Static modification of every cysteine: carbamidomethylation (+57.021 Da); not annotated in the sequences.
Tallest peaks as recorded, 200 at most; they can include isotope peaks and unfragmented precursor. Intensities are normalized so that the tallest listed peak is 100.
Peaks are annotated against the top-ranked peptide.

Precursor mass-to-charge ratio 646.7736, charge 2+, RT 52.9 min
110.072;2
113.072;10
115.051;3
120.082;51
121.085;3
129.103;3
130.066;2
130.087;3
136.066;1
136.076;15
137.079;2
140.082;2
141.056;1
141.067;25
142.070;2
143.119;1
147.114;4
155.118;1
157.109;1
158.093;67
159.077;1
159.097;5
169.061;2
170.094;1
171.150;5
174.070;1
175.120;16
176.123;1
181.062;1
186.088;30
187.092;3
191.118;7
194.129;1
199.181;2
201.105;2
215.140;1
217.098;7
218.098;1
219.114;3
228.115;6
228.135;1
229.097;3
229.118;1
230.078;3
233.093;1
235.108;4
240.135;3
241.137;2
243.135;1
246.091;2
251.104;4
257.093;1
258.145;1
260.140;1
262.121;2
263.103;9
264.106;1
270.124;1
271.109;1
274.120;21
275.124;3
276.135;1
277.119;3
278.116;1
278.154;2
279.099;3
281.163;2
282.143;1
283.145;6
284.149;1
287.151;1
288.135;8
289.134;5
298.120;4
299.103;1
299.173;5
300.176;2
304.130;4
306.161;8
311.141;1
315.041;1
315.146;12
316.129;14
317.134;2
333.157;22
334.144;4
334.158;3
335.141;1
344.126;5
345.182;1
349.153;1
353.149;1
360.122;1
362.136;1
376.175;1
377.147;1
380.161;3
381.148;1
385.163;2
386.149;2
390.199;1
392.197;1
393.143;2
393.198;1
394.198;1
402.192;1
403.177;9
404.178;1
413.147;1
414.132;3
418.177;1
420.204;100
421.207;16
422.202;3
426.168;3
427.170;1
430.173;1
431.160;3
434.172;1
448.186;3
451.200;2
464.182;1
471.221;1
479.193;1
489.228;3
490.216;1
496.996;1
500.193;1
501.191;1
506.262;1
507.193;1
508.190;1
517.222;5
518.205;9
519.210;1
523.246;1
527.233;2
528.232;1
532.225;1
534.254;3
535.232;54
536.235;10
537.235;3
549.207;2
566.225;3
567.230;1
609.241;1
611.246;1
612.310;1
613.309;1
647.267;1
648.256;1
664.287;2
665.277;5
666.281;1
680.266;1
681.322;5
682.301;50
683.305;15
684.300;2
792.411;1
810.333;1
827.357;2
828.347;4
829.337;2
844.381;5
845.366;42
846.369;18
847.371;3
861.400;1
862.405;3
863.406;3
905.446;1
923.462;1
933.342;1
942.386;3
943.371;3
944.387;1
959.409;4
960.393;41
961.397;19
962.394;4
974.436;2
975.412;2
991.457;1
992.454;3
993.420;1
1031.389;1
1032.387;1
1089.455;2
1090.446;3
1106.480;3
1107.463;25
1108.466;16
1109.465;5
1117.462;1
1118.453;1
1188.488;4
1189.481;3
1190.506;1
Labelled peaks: 175.120 y1 +R, 306.161 y2 +M, 420.204 y3 +N, 535.232 y4 +N(+0.98), 682.301 y5 +F, 845.366 y6 +Y, 960.393 y7 +D, 1107.463 y8 +F, 186.088 b2 +NA, 333.157 b3 +F, 448.186 b4 +D, 611.246 b5 +Y, 157.109 y1-H2O, 289.134 y2-NH3, 402.192 y3-H2O, 403.177 y3-NH3, 517.222 y4-H2O, 518.205 y4-NH3, 665.277 y5-NH3, 828.347 y6-NH3, 942.386 y7-H2O, 943.371 y7-NH3, 1089.455 y8-H2O, 169.061 b2-NH3, 315.146 b3-H2O, 316.129 b3-NH3, 430.173 b4-H2O, 431.160 b4-NH3, 158.093 a2, 191.118 int(AF-CO), 218.098 int(NM-CO), 219.114 int(AF), 230.078 int(N(+0.98)N), 235.108 int(FD-CO), 246.091 int(NM), 251.104 int(DY-CO), 263.103 int(FD), 279.099 int(DY), 283.145 int(YF-CO), 311.141 int(YF), 334.144 int(AFD), 377.147 int(FN(+0.98)N), 426.168 int(FDY), 508.190 int(FN(+0.98)NM), 120.082 immonium F, 136.076 immonium Y, 121.085 immonium F isotope, 137.079 immonium Y isotope, 159.097 a2 isotope, 176.123 y1 isotope, 187.092 b2 isotope, 264.106 int(FD) isotope, 284.149 int(YF-CO) isotope, 317.134 b3-NH3 isotope, 334.158 b3 isotope, 404.178 y3-NH3 isotope, 421.207 y3 isotope, 427.170 int(FDY) isotope, 519.210 y4-NH3 isotope, 536.235 y4 isotope, 537.235 y4 2nd isotope, 666.281 y5-NH3 isotope, 683.305 y5 isotope, 846.369 y6 isotope, 847.371 y6 2nd isotope, 961.397 y7 isotope, 962.394 y7 2nd isotope, 1108.466 y8 isotope, 1109.465 y8 2nd isotope
Best match: NAFDYFN(+0.98)NMR - almost certain, 99%
Formula: C57H77N15O18S
Precursor error: +2.7 ppm
Cleavages seen: 8 of 9
From protein: WD repeat-containing protein 44 (WDR44, Q5JSH3)
Residues: 542-551

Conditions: organism=Homo sapiens. Digestion of the proteins employed trypsin. Fragmented by HCD.